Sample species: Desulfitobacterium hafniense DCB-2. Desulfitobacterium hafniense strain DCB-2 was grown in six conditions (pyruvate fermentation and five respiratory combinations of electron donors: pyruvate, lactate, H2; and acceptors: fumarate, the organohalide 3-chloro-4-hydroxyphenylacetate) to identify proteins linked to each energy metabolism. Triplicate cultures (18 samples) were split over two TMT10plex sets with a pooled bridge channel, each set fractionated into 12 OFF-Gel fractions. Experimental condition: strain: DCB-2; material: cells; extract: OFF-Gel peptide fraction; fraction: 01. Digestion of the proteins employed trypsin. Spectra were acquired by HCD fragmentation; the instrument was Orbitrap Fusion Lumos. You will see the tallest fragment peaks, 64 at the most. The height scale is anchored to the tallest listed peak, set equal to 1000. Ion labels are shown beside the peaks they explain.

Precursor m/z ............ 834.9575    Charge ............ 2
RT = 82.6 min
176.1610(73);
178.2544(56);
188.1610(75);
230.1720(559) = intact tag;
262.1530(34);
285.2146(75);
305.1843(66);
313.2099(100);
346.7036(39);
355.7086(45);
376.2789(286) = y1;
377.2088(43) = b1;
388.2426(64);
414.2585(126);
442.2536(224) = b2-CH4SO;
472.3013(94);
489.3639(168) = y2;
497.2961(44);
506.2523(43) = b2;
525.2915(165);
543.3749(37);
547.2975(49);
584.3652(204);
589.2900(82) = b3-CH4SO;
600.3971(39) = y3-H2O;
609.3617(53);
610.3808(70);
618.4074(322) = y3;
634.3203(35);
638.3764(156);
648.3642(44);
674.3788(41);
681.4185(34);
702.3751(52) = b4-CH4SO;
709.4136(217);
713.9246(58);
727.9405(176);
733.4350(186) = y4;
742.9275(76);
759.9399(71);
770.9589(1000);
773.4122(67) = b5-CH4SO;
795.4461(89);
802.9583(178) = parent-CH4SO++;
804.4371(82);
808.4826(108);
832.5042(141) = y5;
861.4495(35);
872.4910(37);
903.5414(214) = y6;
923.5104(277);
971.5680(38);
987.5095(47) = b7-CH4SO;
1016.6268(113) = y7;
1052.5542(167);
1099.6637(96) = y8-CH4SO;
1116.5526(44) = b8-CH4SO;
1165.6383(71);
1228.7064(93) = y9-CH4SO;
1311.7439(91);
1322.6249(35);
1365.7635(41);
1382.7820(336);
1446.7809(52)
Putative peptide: [TMT6plex]-M[Oxidation]EM[Oxidation]IAVDELK[TMT6plex] - 99%
Modifications: a TMT 6/10/11-plex tag on the N-terminus, oxidation on M1, oxidation on M3 and a TMT 6/10/11-plex tag on K10
Elemental formula: C66[13C]8H127N13[15N]2O23S2
Calculated monoisotopic mass: 1667.8880 Da
Mass error: +7.5 ppm
Share of listed intensity explained: 38%
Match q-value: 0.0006
Protein's organism: Desulfitobacterium hafniense
Neutral mass: 1667.900 Da